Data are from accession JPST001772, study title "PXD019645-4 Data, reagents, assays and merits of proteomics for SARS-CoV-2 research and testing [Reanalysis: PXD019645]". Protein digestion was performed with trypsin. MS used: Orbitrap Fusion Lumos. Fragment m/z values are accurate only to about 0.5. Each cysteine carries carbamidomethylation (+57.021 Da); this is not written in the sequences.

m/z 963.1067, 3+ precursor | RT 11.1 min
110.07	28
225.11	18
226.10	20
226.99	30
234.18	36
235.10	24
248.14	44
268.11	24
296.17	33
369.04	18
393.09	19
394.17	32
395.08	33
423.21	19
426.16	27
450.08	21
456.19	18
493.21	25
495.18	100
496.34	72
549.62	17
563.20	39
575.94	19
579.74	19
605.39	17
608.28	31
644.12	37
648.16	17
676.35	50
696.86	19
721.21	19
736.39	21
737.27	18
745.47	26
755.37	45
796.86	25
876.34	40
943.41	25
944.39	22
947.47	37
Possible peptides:
- DIYGGDYERFGLQGSAVASSFGNMMSK, 60%
- none of these, 40%
Fragment ions:
225.11,b4 2+
234.18,y2
579.74,y11 2+